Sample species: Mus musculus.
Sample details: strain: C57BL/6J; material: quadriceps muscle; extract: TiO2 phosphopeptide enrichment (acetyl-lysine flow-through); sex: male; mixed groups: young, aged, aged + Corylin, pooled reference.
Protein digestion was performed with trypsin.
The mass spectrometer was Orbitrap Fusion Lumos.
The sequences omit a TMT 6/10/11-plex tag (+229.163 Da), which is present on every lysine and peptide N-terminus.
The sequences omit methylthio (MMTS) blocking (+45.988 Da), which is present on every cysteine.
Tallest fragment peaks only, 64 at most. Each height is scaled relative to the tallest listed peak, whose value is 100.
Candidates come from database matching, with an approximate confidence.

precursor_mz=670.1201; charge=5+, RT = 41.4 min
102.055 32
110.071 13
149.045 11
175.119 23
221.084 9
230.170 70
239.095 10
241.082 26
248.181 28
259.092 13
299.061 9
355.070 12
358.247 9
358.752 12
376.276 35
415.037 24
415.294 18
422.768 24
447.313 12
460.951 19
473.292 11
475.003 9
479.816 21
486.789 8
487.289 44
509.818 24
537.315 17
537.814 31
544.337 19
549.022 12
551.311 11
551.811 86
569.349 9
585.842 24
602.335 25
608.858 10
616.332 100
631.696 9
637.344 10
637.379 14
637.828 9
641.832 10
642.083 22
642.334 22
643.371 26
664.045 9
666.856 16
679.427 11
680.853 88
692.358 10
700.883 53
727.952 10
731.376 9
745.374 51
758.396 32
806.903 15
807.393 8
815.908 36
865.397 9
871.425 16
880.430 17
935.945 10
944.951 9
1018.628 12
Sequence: KGAEEEEEEEDDDS(ph)EEEIKAIR (0.99)
Calculated mass: 3345.5593 Da
Intensity explained: 59%
From protein: Dematin (Dmtn, Q9WV69)
Location: 213-234
Measured neutral mass: 3345.564 Da
Identified fragments: imm E = 102.055, y1 = 175.119, intact tag = 230.170, internal EE-H2O = 241.082, internal EE = 259.092, b3++ = 358.247, y4++ = 358.752, y5++ = 415.294, b4++ = 422.768, y6++ = 479.816, b5++ = 487.289, y7++ = 544.337, b6++ = 551.811, y8++ = 608.858, b7++ = 616.332, y9-H3PO4++ = 643.371, b8++ = 680.853, y9++ = 692.358, y10-H3PO4++ = 700.883, b9++ = 745.374, y11-H3PO4++ = 758.396, y12-H3PO4++ = 815.908, y13-H3PO4++ = 880.430, y14-H3PO4++ = 944.951